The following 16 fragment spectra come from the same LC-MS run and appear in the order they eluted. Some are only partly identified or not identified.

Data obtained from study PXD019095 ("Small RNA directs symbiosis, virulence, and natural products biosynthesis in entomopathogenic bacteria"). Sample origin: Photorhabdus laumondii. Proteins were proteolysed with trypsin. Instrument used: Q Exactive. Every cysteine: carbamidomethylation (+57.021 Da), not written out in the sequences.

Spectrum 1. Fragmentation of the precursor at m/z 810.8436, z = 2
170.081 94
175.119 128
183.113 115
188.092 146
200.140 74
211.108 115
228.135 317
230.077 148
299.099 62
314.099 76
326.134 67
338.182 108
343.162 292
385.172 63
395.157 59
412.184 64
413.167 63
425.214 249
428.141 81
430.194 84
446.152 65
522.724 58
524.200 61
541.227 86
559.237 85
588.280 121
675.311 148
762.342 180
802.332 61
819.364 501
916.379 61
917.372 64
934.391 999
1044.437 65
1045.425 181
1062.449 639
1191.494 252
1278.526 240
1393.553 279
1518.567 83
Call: LNDSEQN(deam)GSSYSYR - 0.99
Theoretical neutral mass: 1619.6700 Da | Precursor error: +1.7 ppm | Share of listed intensity explained: 87%
Ion assignments:
170.081 94 n/a
175.119 128 y1+
183.113 115 n/a
188.092 146 n/a
200.140 74 a2+
211.108 115 b2-NH3+
228.135 317 b2+
230.077 148 internal-ND
299.099 62 n/a
314.099 76 n/a
326.134 67 b3-NH3+
338.182 108 y2+
343.162 292 b3+
385.172 63 n/a
395.157 59 internal-GSSY
412.184 64 b4-H2O+
413.167 63 b4-NH3+
425.214 249 y3+
428.141 81 n/a
430.194 84 b4+
446.152 65 internal-NDSE
522.724 58 y9-H2O++
524.200 61 n/a
541.227 86 b5-H2O+
559.237 85 b5+
588.280 121 y4+
675.311 148 y5+
762.342 180 y6+
802.332 61 n/a
819.364 501 y7+
916.379 61 y8-H2O+
917.372 64 y8-NH3+
934.391 999 y8+
1044.437 65 y9-H2O+
1045.425 181 y9-NH3+
1062.449 639 y9+
1191.494 252 y10+
1278.526 240 y11+
1393.553 279 y12+
1518.567 83 n/a

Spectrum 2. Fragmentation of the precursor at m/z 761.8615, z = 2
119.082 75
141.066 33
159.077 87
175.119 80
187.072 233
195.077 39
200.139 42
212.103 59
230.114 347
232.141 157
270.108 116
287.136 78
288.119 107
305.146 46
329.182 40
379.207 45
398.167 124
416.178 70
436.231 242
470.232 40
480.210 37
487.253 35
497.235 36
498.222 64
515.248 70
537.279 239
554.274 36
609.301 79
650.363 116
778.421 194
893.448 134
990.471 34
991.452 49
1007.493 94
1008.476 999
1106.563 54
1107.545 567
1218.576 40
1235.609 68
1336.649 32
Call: GETQVN(deam)DQLTGFGR - 0.99
Theoretical neutral mass: 1521.7060 Da | Precursor error: +1.6 ppm | Share of listed intensity explained: 89%
Ion assignments:
119.082 75 n/a
141.066 33 n/a
159.077 87 a2+
175.119 80 y1+
187.072 233 b2+
195.077 39 n/a
200.139 42 n/a
212.103 59 internal-TQ-H2O
230.114 347 internal-TQ
232.141 157 y2+
270.108 116 b3-H2O+
287.136 78 n/a
288.119 107 b3+
305.146 46 n/a
329.182 40 internal-TQV
379.207 45 y3+
398.167 124 b4-H2O+
416.178 70 b4+
436.231 242 y4+
470.232 40 n/a
480.210 37 n/a
487.253 35 a5+
497.235 36 b5-H2O+
498.222 64 b5-NH3+
515.248 70 b5+
537.279 239 y5+
554.274 36 y10++
609.301 79 y11-H2O++
650.363 116 y6+
778.421 194 y7+
893.448 134 y8+
990.471 34 y9-H2O+
991.452 49 y9-NH3+
1007.493 94 n/a
1008.476 999 y9+
1106.563 54 n/a
1107.545 567 y10+
1218.576 40 y11-NH3+
1235.609 68 y11+
1336.649 32 y12+

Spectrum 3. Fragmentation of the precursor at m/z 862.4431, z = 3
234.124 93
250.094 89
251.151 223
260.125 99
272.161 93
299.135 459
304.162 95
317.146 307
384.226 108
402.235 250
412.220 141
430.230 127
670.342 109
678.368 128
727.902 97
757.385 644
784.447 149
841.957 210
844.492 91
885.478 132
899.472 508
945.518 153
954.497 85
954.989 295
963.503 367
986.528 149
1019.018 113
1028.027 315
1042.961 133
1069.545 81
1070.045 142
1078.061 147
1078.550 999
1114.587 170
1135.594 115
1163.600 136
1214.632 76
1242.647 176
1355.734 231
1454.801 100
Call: SATGITEQN(deam)DIVLQQTKPVQEER - 0.98
Theoretical neutral mass: 2584.2980 Da | Precursor error: +3.6 ppm | Share of listed intensity explained: 84%
Ion assignments:
234.124 93 n/a
250.094 89 n/a
251.151 223 n/a
260.125 99 b3+
272.161 93 internal-TGI
299.135 459 b4-H2O+
304.162 95 y2+
317.146 307 b4+
384.226 108 n/a
402.235 250 a5+
412.220 141 b5-H2O+
430.230 127 b5+
670.342 109 n/a
678.368 128 y11++
727.902 97 y12++
757.385 644 y6+
784.447 149 y13++
841.957 210 y14++
844.492 91 n/a
885.478 132 y7+
899.472 508 y15++
945.518 153 n/a
954.497 85 b18-H2O++
954.989 295 b18-NH3++
963.503 367 b18++
986.528 149 y8+
1019.018 113 y17-H2O++
1028.027 315 y17++
1042.961 133 n/a
1069.545 81 y18-H2O++
1070.045 142 y18-H2O++ 13C
1078.061 147 n/a
1078.550 999 y18++
1114.587 170 y9+
1135.594 115 n/a
1163.600 136 y20++
1214.632 76 n/a
1242.647 176 y10+
1355.734 231 y11+
1454.801 100 y12+

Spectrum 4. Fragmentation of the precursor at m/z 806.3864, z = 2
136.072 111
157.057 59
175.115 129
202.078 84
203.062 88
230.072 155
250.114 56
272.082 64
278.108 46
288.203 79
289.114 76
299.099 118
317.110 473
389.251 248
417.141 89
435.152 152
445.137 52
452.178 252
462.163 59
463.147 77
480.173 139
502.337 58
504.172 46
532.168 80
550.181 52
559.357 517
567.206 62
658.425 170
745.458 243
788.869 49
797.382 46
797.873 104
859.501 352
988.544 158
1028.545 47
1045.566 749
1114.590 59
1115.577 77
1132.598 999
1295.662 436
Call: SN(deam)NYSGENSVGLTLR - 0.80; or SNN(deam)YSGENSVGLTLR - 0.15
The peaks do not settle the modification site.
Ion assignments for the first candidate:
136.072 111 n/a
157.057 59 n/a
175.115 129 n/a
202.078 84 n/a
203.062 88 n/a
230.072 155 n/a
250.114 56 n/a
272.082 64 n/a
278.108 46 n/a
288.203 79 y2+
289.114 76 a3+
299.099 118 b3-H2O+
317.110 473 b3+
389.251 248 y3+
417.141 89 n/a
435.152 152 n/a
445.137 52 n/a
452.178 252 a4+
462.163 59 b4-H2O+
463.147 77 b4-NH3+
480.173 139 b4+
502.337 58 y4+
504.172 46 n/a
532.168 80 n/a
550.181 52 b5-NH3+
559.357 517 y5+
567.206 62 b5+
658.425 170 y6+
745.458 243 y7+
788.869 49 n/a
797.382 46 prec-H2O++
797.873 104 prec-NH3++
859.501 352 y8+
988.544 158 y9+
1028.545 47 y10-NH3+
1045.566 749 y10+
1114.590 59 y11-H2O+
1115.577 77 y11-NH3+
1132.598 999 y11+
1295.662 436 y12+

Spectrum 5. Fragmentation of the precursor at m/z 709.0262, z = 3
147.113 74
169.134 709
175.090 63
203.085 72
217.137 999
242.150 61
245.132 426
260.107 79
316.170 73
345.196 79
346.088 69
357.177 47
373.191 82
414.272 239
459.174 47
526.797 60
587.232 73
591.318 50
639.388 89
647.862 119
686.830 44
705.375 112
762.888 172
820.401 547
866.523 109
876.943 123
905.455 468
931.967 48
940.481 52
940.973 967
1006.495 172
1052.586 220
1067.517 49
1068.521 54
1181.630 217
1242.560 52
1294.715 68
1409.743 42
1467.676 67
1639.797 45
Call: IMAGIDN(deam)DIEGEARPQPGIK - 0.99
Theoretical neutral mass: 2124.0521 Da | Precursor error: +2.2 ppm | Share of listed intensity explained: 85%
Ion assignments:
147.113 74 y1+
169.134 709 n/a
175.090 63 internal-MA-CO
203.085 72 internal-MA
217.137 999 a2+
242.150 61 internal-AGI
245.132 426 b2+
260.107 79 internal-MAG
316.170 73 b3+
345.196 79 a4+
346.088 69 internal-DN(deam)D
357.177 47 internal-AGID
373.191 82 b4+
414.272 239 y4+
459.174 47 internal-IDN(deam)D
526.797 60 y10++
587.232 73 n/a
591.318 50 y11++
639.388 89 y6+
647.862 119 y12++
686.830 44 n/a
705.375 112 y13++
762.888 172 y14++
820.401 547 y15++
866.523 109 y8+
876.943 123 y16++
905.455 468 y17++
931.967 48 y18-H2O++
940.481 52 n/a
940.973 967 y18++
1006.495 172 y19++
1052.586 220 y10+
1067.517 49 n/a
1068.521 54 n/a
1181.630 217 y11+
1242.560 52 n/a
1294.715 68 y12+
1409.743 42 y13+
1467.676 67 n/a
1639.797 45 y15+

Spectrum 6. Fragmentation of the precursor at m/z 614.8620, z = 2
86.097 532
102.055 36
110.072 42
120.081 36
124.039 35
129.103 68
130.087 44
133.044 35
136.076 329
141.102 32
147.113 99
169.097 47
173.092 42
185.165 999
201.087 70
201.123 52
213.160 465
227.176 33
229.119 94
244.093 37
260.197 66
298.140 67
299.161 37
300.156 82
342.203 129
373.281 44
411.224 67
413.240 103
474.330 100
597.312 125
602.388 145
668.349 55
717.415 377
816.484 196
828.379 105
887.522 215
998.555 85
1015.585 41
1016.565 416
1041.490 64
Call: LVEAVN(deam)QTLLK - 0.98
Theoretical neutral mass: 1227.7075 Da | Precursor error: +1.6 ppm | Share of listed intensity explained: 80%
Ion assignments:
86.097 532 imm. L/I
102.055 36 imm. E
110.072 42 n/a
120.081 36 n/a
124.039 35 n/a
129.103 68 y1-H2O+
130.087 44 y1-NH3+
133.044 35 n/a
136.076 329 n/a
141.102 32 n/a
147.113 99 y1+
169.097 47 n/a
173.092 42 internal-EA-CO
185.165 999 a2+
201.087 70 internal-EA
201.123 52 internal-VE-CO
213.160 465 b2+
227.176 33 internal-LL
229.119 94 internal-VE
244.093 37 internal-N(deam)Q
260.197 66 y2+
298.140 67 n/a
299.161 37 n/a
300.156 82 internal-VEA
342.203 129 b3+
373.281 44 y3+
411.224 67 n/a
413.240 103 b4+
474.330 100 y4+
597.312 125 n/a
602.388 145 y5+
668.349 55 n/a
717.415 377 y6+
816.484 196 y7+
828.379 105 n/a
887.522 215 y8+
998.555 85 y9-H2O+
1015.585 41 n/a
1016.565 416 y9+
1041.490 64 n/a

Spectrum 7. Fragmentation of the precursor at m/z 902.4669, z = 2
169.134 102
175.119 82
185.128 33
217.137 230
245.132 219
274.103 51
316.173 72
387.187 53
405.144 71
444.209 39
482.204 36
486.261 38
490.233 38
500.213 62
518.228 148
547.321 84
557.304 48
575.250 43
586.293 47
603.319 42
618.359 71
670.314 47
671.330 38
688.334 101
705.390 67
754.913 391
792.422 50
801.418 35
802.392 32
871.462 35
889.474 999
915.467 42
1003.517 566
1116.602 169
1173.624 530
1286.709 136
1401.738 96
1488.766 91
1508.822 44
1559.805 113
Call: IMASDLGLNPSSAGTTIR - 0.99
Theoretical neutral mass: 1802.9196 Da | Precursor error: -0.2 ppm | Share of listed intensity explained: 81% | Cleavage: one end was not made by the enzyme
Ion assignments:
169.134 102 n/a
175.119 82 y1+
185.128 33 n/a
217.137 230 a2+
245.132 219 b2+
274.103 51 internal-ASD
316.173 72 b3+
387.187 53 internal-ASDL
405.144 71 internal-MASD
444.209 39 n/a
482.204 36 n/a
486.261 38 n/a
490.233 38 a5+
500.213 62 b5-H2O+
518.228 148 b5+
547.321 84 y5+
557.304 48 n/a
575.250 43 n/a
586.293 47 n/a
603.319 42 n/a
618.359 71 y6+
670.314 47 n/a
671.330 38 n/a
688.334 101 b7+
705.390 67 y7+
754.913 391 n/a
792.422 50 y8+
801.418 35 b8+
802.392 32 n/a
871.462 35 y9-H2O+
889.474 999 y9+
915.467 42 b9+
1003.517 566 y10+
1116.602 169 y11+
1173.624 530 y12+
1286.709 136 y13+
1401.738 96 y14+
1488.766 91 y15+
1508.822 44 n/a
1559.805 113 y16+

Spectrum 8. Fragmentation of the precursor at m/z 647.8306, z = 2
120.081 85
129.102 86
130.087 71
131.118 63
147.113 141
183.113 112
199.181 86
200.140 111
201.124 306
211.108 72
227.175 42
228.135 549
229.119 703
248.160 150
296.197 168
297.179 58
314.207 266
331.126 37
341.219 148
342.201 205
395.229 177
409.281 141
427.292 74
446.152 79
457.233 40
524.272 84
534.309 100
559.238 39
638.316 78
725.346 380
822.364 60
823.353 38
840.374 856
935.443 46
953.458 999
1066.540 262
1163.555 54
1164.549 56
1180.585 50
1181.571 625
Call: IN(deam)LLDSNEFTK - 0.95
Theoretical neutral mass: 1293.6452 Da | Precursor error: +1.1 ppm | Share of listed intensity explained: 79%
Ion assignments:
120.081 85 imm. F
129.102 86 y1-H2O+
130.087 71 y1-NH3+
131.118 63 n/a
147.113 141 y1+
183.113 112 n/a
199.181 86 internal-LL-CO
200.140 111 n/a
201.124 306 a2+
211.108 72 b2-H2O+
227.175 42 internal-LL
228.135 549 n/a
229.119 703 b2+
248.160 150 y2+
296.197 168 n/a
297.179 58 n/a
314.207 266 a3+
331.126 37 internal-SNE
341.219 148 n/a
342.201 205 b3+
395.229 177 y3+
409.281 141 n/a
427.292 74 n/a
446.152 79 internal-DSNE
457.233 40 internal-N(deam)LLD
524.272 84 y4+
534.309 100 n/a
559.238 39 n/a
638.316 78 y5+
725.346 380 y6+
822.364 60 y7-H2O+
823.353 38 y7-NH3+
840.374 856 y7+
935.443 46 y8-H2O+
953.458 999 y8+
1066.540 262 y9+
1163.555 54 y10-H2O+
1164.549 56 y10-NH3+
1180.585 50 n/a
1181.571 625 y10+

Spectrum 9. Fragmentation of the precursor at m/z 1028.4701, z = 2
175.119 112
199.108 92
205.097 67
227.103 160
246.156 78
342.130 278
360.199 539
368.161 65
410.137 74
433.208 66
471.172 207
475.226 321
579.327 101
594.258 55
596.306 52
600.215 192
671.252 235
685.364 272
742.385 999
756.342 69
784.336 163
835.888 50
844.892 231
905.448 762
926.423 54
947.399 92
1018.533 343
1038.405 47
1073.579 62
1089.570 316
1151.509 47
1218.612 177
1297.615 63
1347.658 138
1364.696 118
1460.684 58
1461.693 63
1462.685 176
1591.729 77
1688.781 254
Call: FGYPEDEEALYGPLN(deam)NAR - 0.95
Theoretical neutral mass: 2054.9222 Da | Precursor error: +1.7 ppm | Share of listed intensity explained: 86%
Ion assignments:
175.119 112 y1+
199.108 92 internal-PE-CO
205.097 67 b2+
227.103 160 internal-PE
246.156 78 y2+
342.130 278 internal-PED
360.199 539 y3+
368.161 65 b3+
410.137 74 n/a
433.208 66 n/a
471.172 207 internal-PEDE
475.226 321 y4+
579.327 101 n/a
594.258 55 b5+
596.306 52 n/a
600.215 192 internal-PEDEE
671.252 235 internal-PEDEEA
685.364 272 y6+
742.385 999 y7+
756.342 69 n/a
784.336 163 n/a
835.888 50 y15-H2O++
844.892 231 y15++
905.448 762 y8+
926.423 54 y16++
947.399 92 n/a
1018.533 343 y9+
1038.405 47 b9+
1073.579 62 n/a
1089.570 316 y10+
1151.509 47 n/a
1218.612 177 y11+
1297.615 63 n/a
1347.658 138 y12+
1364.696 118 n/a
1460.684 58 n/a
1461.693 63 n/a
1462.685 176 y13+
1591.729 77 y14+
1688.781 254 y15+

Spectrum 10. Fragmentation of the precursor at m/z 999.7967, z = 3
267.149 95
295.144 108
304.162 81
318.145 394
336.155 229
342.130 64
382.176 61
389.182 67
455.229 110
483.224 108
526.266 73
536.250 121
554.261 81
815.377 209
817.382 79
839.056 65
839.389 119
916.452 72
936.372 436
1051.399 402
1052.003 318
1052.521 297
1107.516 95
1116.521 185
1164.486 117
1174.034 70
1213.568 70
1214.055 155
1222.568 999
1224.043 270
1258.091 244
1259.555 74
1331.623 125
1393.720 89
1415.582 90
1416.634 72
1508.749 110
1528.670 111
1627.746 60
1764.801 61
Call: TSFFAPDEPQLHVINHIN(deam)GEEMGEER - 0.99
Theoretical neutral mass: 2996.3611 Da | Precursor error: +2.4 ppm | Share of listed intensity explained: 80%
Ion assignments:
267.149 95 internal-FF-CO
295.144 108 internal-FF
304.162 81 y2+
318.145 394 b3-H2O+
336.155 229 b3+
342.130 64 internal-PDE
382.176 61 internal-SFF
389.182 67 n/a
455.229 110 a4+
483.224 108 b4+
526.266 73 a5+
536.250 121 b5-H2O+
554.261 81 b5+
815.377 209 n/a
817.382 79 n/a
839.056 65 n/a
839.389 119 n/a
916.452 72 n/a
936.372 436 y8+
1051.399 402 y9+
1052.003 318 y18++
1052.521 297 y18++ 13C
1107.516 95 y19-H2O++
1116.521 185 y19++
1164.486 117 y10+
1174.034 70 y20++
1213.568 70 n/a
1214.055 155 y21-NH3++
1222.568 999 y21++
1224.043 270 n/a
1258.091 244 y22++
1259.555 74 n/a
1331.623 125 y23++
1393.720 89 n/a
1415.582 90 y12+
1416.634 72 n/a
1508.749 110 n/a
1528.670 111 y13+
1627.746 60 y14+
1764.801 61 y15+

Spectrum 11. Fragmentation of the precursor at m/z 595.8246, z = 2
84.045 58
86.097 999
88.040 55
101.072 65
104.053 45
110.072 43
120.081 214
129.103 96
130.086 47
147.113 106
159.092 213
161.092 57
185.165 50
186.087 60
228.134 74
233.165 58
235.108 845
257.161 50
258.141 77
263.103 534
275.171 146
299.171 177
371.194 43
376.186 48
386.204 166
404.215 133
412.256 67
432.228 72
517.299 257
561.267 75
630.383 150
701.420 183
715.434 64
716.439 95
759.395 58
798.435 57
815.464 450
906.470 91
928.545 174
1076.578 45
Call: N(deam)FINAIIEQK - 0.98
Theoretical neutral mass: 1189.6343 Da | Precursor error: +0.3 ppm | Share of listed intensity explained: 85%
Ion assignments:
84.045 58 imm. E-H2O
86.097 999 imm. L/I
88.040 55 a1+
101.072 65 imm. Q
104.053 45 n/a
110.072 43 n/a
120.081 214 imm. F
129.103 96 y1-H2O+
130.086 47 y1-NH3+
147.113 106 y1+
159.092 213 n/a
161.092 57 n/a
185.165 50 n/a
186.087 60 internal-NA
228.134 74 internal-IN
233.165 58 n/a
235.108 845 a2+
257.161 50 y2-H2O+
258.141 77 n/a
263.103 534 b2+
275.171 146 y2+
299.171 177 internal-INA
371.194 43 internal-IEQ
376.186 48 b3+
386.204 166 y3-H2O+
404.215 133 y3+
412.256 67 internal-INAI
432.228 72 n/a
517.299 257 y4+
561.267 75 b5+
630.383 150 y5+
701.420 183 y6+
715.434 64 n/a
716.439 95 n/a
759.395 58 n/a
798.435 57 y7-NH3+
815.464 450 y7+
906.470 91 n/a
928.545 174 y8+
1076.578 45 n/a

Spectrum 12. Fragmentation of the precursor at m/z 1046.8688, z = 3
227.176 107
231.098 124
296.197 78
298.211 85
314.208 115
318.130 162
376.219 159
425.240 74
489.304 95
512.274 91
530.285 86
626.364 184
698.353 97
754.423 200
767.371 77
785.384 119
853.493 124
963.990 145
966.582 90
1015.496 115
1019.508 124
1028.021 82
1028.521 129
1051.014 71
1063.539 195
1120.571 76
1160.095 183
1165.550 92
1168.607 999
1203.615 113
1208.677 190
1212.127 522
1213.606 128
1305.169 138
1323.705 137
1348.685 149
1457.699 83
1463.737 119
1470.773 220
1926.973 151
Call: IVTESWSPLAQGGENVFDNQLVQHLTQK - 0.99
Theoretical neutral mass: 3137.5782 Da | Precursor error: +2.0 ppm | Share of listed intensity explained: 87% | Cleavage: one end was not made by the enzyme
Ion assignments:
227.176 107 n/a
231.098 124 internal-TE
296.197 78 b3-H2O+
298.211 85 n/a
314.208 115 b3+
318.130 162 internal-TES
376.219 159 y3+
425.240 74 b4-H2O+
489.304 95 y4+
512.274 91 b5-H2O+
530.285 86 b5+
626.364 184 y5+
698.353 97 b6-H2O+
754.423 200 y6+
767.371 77 n/a
785.384 119 b7-H2O+
853.493 124 y7+
963.990 145 y17++
966.582 90 y8+
1015.496 115 n/a
1019.508 124 y18-NH3++
1028.021 82 y18++
1028.521 129 y18++ 13C
1051.014 71 n/a
1063.539 195 y19++
1120.571 76 n/a
1160.095 183 y21-NH3++
1165.550 92 n/a
1168.607 999 y21++
1203.615 113 y22-NH3++
1208.677 190 y10+
1212.127 522 y22++
1213.606 128 n/a
1305.169 138 y23++
1323.705 137 y11+
1348.685 149 y24++
1457.699 83 n/a
1463.737 119 y26++
1470.773 220 y12+
1926.973 151 y17+

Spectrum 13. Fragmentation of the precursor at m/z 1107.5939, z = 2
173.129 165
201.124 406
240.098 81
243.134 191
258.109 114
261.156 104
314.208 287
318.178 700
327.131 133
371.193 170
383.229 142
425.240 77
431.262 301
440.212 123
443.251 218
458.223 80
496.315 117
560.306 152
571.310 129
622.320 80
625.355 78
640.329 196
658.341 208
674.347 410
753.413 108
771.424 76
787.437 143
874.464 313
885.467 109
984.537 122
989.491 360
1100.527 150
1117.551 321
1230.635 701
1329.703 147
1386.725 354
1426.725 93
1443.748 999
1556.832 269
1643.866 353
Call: SLIEQSLGGVLQDSINEIGNK - 0.90
Theoretical neutral mass: 2213.1539 Da | Precursor error: +8.7 ppm | Share of listed intensity explained: 93%
Ion assignments:
173.129 165 a2+
201.124 406 b2+
240.098 81 internal-EQ-H2O
243.134 191 internal-IE
258.109 114 internal-EQ
261.156 104 y2+
314.208 287 b3+
318.178 700 y3+
327.131 133 n/a
371.193 170 internal-IEQ
383.229 142 n/a
425.240 77 b4-H2O+
431.262 301 y4+
440.212 123 n/a
443.251 218 b4+
458.223 80 internal-IEQS
496.315 117 n/a
560.306 152 y5+
571.310 129 b5+
622.320 80 n/a
625.355 78 n/a
640.329 196 b6-H2O+
658.341 208 b6+
674.347 410 y6+
753.413 108 b7-H2O+
771.424 76 b7+
787.437 143 y7+
874.464 313 y8+
885.467 109 b9+
984.537 122 b10+
989.491 360 y9+
1100.527 150 y10-NH3+
1117.551 321 y10+
1230.635 701 y11+
1329.703 147 y12+
1386.725 354 y13+
1426.725 93 y14-NH3+
1443.748 999 y14+
1556.832 269 y15+
1643.866 353 y16+

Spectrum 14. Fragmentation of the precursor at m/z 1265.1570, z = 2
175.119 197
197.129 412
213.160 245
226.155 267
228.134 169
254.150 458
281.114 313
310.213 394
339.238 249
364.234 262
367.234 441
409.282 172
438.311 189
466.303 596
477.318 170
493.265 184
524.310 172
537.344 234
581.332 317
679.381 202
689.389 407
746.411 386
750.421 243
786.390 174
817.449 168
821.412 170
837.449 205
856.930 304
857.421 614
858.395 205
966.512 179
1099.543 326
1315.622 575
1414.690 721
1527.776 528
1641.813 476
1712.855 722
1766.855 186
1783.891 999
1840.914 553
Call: IIHLSDASFDTDVLNAAGPVLVDF - 0.90
Theoretical neutral mass: 2528.2799 Da | Precursor error: +7.7 ppm | Share of listed intensity explained: 82% | Cleavage: one end was not made by the enzyme
Ion assignments:
175.119 197 n/a
197.129 412 internal-PV
213.160 245 internal-VL
226.155 267 n/a
228.134 169 internal-LN
254.150 458 internal-GPV
281.114 313 y2+
310.213 394 internal-PVL
339.238 249 n/a
364.234 262 b3+
367.234 441 internal-GPVL
409.282 172 internal-PVLV
438.311 189 n/a
466.303 596 n/a
477.318 170 b4+
493.265 184 y4+
524.310 172 internal-PVLVD
537.344 234 n/a
581.332 317 n/a
679.381 202 b6+
689.389 407 y6+
746.411 386 y7+
750.421 243 b7+
786.390 174 n/a
817.449 168 y8+
821.412 170 b15++
837.449 205 b8+
856.930 304 b16++
857.421 614 b16++ 13C
858.395 205 n/a
966.512 179 b9-H2O+
1099.543 326 b10+
1315.622 575 b12+
1414.690 721 b13+
1527.776 528 b14+
1641.813 476 b15+
1712.855 722 b16+
1766.855 186 b17-NH3+
1783.891 999 b17+
1840.914 553 b18+

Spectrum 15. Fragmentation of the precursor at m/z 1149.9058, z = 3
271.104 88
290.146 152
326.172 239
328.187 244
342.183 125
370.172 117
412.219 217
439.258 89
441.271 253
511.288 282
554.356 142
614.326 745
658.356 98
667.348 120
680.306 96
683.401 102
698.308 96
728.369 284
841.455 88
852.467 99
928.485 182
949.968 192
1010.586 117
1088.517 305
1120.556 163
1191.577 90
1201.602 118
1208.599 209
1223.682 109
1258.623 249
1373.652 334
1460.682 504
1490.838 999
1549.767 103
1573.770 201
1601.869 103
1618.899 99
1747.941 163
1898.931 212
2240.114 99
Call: SNSVYFPSQVVPMLPEVLSN(deam)GLCSLNPQVDR - 0.90
Theoretical neutral mass: 3446.6850 Da | Precursor error: +3.1 ppm | Share of listed intensity explained: 68%
Ion assignments:
271.104 88 b3-H2O+
290.146 152 y2+
326.172 239 internal-PEV
328.187 244 n/a
342.183 125 internal-PML
370.172 117 b4-H2O+
412.219 217 internal-PSQV
439.258 89 internal-LPEV
441.271 253 n/a
511.288 282 internal-PSQVV
554.356 142 n/a
614.326 745 y5+
658.356 98 n/a
667.348 120 internal-PMLPEV
680.306 96 b6-H2O+
683.401 102 n/a
698.308 96 n/a
728.369 284 y6+
841.455 88 y7+
852.467 99 n/a
928.485 182 y8+
949.968 192 y17++
1010.586 117 n/a
1088.517 305 y9+
1120.556 163 y20++
1191.577 90 b11-NH3+
1201.602 118 y10+
1208.599 209 b11+
1223.682 109 n/a
1258.623 249 y11+
1373.652 334 y12+
1460.682 504 y13+
1490.838 999 n/a
1549.767 103 b14+
1573.770 201 y14+
1601.869 103 n/a
1618.899 99 n/a
1747.941 163 n/a
1898.931 212 y17+
2240.114 99 y20+

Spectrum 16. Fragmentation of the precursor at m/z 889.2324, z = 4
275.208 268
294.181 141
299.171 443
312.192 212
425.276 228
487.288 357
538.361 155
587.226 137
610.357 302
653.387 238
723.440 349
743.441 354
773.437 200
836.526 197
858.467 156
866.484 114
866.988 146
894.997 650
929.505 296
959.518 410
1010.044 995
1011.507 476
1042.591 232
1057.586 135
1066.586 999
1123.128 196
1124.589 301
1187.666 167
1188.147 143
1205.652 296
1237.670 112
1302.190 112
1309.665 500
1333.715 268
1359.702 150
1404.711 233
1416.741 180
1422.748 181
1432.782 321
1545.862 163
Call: GQIPTLLLDNN(deam)EILTEGSVIVQYIADQKPDKK - 0.80; or GQIPTLLLDN(deam)NEILTEGSVIVQYIADQKPDKK - 0.15
The peaks do not settle the modification site.
Ion assignments for the first candidate:
275.208 268 y2+
294.181 141 internal-IPT-H2O
299.171 443 b3+
312.192 212 internal-IPT
425.276 228 internal-IPTL
487.288 357 y4+
538.361 155 internal-PTLLL
587.226 137 n/a
610.357 302 b6+
653.387 238 internal-PTLLLD
723.440 349 b7+
743.441 354 y6+
773.437 200 y13++
836.526 197 b8+
858.467 156 y7+
866.484 114 y15++
866.988 146 y15++ 13C
894.997 650 y16++
929.505 296 y8+
959.518 410 y17++
1010.044 995 y18++
1011.507 476 n/a
1042.591 232 y9+
1057.586 135 y19-H2O++
1066.586 999 y19++
1123.128 196 y20++
1124.589 301 n/a
1187.666 167 n/a
1188.147 143 n/a
1205.652 296 y10+
1237.670 112 n/a
1302.190 112 y23++
1309.665 500 b12+
1333.715 268 y11+
1359.702 150 y24++
1404.711 233 n/a
1416.741 180 n/a
1422.748 181 b13+
1432.782 321 y12+
1545.862 163 y13+